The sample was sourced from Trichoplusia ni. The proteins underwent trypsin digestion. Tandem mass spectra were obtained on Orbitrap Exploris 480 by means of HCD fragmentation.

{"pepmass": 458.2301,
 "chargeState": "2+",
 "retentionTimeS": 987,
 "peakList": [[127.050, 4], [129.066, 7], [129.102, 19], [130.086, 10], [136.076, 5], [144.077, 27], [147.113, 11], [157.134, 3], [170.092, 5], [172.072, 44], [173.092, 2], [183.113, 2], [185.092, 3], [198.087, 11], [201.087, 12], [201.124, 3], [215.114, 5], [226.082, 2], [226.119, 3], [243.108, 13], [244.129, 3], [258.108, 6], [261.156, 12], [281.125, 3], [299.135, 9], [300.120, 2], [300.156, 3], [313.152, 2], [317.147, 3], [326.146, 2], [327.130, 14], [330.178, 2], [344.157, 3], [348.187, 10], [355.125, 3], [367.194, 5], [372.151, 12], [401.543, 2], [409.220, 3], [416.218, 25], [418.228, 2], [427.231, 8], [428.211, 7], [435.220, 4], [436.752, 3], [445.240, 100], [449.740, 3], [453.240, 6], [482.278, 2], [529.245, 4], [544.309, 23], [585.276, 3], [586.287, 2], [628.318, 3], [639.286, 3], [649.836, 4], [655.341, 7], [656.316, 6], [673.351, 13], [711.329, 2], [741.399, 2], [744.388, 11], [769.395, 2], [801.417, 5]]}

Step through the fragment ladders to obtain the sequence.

With m/z 458.2301 and charge 2+, the precursor has a neutral mass of 914.446 Da.

Starting from water plus a proton (19.018), the y series reads from the C-terminus:
y1 147.113: +128.095 = K
y2 261.156: +114.043 = N
y3 348.187: +87.031 = S
y4 445.240: +97.053 = P
y5 544.309: +99.069 = V
y6 673.351: +129.042 = E
y7 744.388: +71.037 = A
y8 801.417: +57.029 = G
From: last y ion; to: whole peptide (MH+); difference: 114.04 = G with the terminal +57.02

b series, N-terminal residue first, counted from a proton (1.007):
b2 172.072: +171.065 = a gap, perhaps G + N
b3 243.108: +71.036 = A
b4 372.151: +129.043 = E

Record: peptide (cam)-GGAEVPSNK, matched; mass 914.446 Da, calculated.

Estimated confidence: very likely
Interpreted peaks: {"internal-GA": 129.066, "y1-H2O": 129.102, "y1-NH3": 130.086, "a2": 144.077, "y1": 147.113, "b2": 172.072, "internal-AE-CO": 173.092, "internal-PS": 185.092, "internal-AE": 201.087, "a3": 215.114, "b3": 243.108, "y2-NH3": 244.129, "internal-GAE": 258.108, "y2": 261.156, "internal-PSN-H2O": 281.125, "internal-PSN": 299.135, "internal-AEV": 300.156, "y3-H2O": 330.178, "a4": 344.157, "y3": 348.187, "b4": 372.151, "y4-H2O": 427.231, "y4-NH3": 428.211, "y4": 445.240, "y5": 544.309, "y6-H2O": 655.341, "y6": 673.351, "y7": 744.388, "y8": 801.417}